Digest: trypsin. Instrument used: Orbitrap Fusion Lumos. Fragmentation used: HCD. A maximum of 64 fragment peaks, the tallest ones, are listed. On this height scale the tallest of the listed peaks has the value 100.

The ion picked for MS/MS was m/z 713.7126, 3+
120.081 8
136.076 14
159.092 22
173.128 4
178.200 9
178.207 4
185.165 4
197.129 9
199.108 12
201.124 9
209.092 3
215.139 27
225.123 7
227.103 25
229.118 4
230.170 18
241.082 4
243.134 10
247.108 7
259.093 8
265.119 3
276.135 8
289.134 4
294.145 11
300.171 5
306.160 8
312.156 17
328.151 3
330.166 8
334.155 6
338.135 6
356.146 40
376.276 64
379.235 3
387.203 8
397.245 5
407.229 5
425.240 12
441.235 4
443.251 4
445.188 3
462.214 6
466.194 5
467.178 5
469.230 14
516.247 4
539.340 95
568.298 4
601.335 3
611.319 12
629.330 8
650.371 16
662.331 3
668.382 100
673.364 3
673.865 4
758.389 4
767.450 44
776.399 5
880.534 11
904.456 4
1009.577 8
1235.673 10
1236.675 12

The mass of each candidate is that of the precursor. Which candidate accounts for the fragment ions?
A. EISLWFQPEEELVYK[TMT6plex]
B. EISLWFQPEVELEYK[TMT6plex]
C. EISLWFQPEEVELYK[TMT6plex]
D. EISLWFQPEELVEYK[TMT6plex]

Candidate D. Counting the matched b and y ions gives 11 for A, 11 for B, 11 for C and 13 for D.

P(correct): 99%
Marked peaks:
376.276  y1
539.340  y2
668.382  y3
767.450  y4
880.534  y5
1009.577  y6
1235.673  y8
243.134  b2
330.166  b3
443.251  b4
629.330  b5
776.399  b6
904.456  b7
650.371  y3-H2O
673.364  y9-H2O²⁺
225.123  b2-H2O
312.156  b3-H2O
425.240  b4-H2O
611.319  b5-H2O
758.389  b6-H2O
215.139  a2
601.335  a5
173.128  int IS-CO
199.108  int PE-CO
201.124  int IS
209.092  int PE-H2O
227.103  int PE
229.118  int VE
241.082  int EE-H2O
259.093  int EE
276.135  int FQ
300.171  int LW
306.160  int WF-CO
334.155  int WF
338.135  int PEE-H2O
356.146  int PEE
387.203  int SLW
462.214  int WFQ
469.230  int PEEL
568.298  int PEELV
120.081  Imm-F
136.076  Imm-Y
159.092  Imm-W
230.170  whole tag
673.865  y9-H2O²⁺ M+1
1236.675  y8 M+1